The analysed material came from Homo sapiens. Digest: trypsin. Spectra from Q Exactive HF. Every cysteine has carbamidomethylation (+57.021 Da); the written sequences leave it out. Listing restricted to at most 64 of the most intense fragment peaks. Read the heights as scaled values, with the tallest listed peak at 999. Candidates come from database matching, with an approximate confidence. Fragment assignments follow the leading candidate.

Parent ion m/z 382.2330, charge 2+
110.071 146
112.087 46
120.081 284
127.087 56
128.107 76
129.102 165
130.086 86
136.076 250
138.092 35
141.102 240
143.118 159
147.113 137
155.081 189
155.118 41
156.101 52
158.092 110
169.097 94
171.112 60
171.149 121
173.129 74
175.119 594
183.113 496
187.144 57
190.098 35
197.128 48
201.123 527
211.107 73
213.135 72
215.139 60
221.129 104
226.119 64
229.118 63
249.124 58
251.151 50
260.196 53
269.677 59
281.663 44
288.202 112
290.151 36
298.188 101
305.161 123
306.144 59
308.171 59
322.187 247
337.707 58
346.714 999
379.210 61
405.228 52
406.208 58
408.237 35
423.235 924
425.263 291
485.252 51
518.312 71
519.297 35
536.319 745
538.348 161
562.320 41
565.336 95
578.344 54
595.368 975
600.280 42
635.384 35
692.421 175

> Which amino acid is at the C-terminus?
R, that is, arginine.

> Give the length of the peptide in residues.
A total of 7 residues.

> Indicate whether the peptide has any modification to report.
The answer is no.

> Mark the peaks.
y1 175.12 | y2 288.20 | y3 425.26 | y4 538.35 | y4(2+) 269.68 | y5 595.37 | y5(2+) 298.19 | y6 692.42 | y6(2+) 346.71 | b2 169.10 | b3 226.12 | y1-17 158.09 | y3-17 408.24 | y5-17 578.34 | a2 141.10 | internal-GLH 308.17 | internal-PGLH 405.23 | internal-PGLHL 518.31 | immonium H 110.07 | immonium R-17 112.09

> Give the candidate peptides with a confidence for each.
APGLHLR
ID confidence: 99%

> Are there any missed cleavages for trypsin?
No site was missed.

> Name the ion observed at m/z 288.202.
m/z 288.202 corresponds to y2, i.e. the last 2 residues (LR), charge 1+.

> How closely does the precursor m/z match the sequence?
The deviation from the calculated m/z of 382.2323 is +1.8 ppm.

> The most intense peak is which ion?
m/z 346.714: y6(2+), the last 6 residues (PGLHLR), charge 2+.